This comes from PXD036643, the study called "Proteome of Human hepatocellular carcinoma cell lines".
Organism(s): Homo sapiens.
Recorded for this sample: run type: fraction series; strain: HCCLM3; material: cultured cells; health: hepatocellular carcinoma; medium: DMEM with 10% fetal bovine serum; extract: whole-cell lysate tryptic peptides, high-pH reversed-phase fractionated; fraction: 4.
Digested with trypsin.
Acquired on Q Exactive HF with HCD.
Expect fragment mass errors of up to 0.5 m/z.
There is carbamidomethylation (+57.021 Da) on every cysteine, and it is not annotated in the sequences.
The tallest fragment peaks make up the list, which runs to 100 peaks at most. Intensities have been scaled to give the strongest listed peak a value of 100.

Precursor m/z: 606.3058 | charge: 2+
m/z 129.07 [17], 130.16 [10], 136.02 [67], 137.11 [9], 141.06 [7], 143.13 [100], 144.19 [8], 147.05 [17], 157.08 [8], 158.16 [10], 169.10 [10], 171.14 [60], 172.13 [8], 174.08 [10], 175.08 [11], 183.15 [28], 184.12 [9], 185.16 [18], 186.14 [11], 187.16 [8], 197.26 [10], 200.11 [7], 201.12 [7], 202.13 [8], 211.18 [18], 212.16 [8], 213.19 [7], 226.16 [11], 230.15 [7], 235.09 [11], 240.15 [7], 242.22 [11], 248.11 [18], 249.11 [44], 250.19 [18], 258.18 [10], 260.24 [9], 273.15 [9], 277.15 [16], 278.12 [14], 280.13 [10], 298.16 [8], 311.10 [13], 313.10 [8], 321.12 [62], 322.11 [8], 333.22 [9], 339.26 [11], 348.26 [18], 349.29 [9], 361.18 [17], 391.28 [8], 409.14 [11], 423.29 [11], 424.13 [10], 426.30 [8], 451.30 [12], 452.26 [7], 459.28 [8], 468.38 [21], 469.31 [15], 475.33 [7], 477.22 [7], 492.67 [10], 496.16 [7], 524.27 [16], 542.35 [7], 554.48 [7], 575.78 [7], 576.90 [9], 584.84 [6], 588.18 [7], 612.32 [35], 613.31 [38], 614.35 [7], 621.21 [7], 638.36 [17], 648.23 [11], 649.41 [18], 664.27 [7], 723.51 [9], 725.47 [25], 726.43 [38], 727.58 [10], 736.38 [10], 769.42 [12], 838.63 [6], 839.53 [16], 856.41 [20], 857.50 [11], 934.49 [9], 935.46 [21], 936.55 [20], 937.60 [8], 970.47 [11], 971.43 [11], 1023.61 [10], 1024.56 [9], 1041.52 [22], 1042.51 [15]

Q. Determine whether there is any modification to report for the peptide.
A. Negative.

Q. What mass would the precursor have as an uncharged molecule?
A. (m/z − 1.00728) × 2 = 1210.597 Da.

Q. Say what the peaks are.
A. 147.05 y1, 248.11 y2, 361.18 y3, 524.27 y4, 638.36 y5, 769.42 y6, 856.41 y7, 970.47 y8, 1041.52 y9, 171.14 b2, 242.22 b3, 129.07 y1-H2O, 230.15 y2-H2O, 339.26 b4-NH3, 143.13 a2, 136.02 imm. Y, 857.50 y7 M+1, 1042.51 y9 M+1

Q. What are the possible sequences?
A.
  AVANSMNYLTK (99%)

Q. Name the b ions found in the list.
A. b2 and b3.

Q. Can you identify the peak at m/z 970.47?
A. At m/z 970.47 the ion is y8, which denotes the last 8 residues (NSMNYLTK), charge 1+.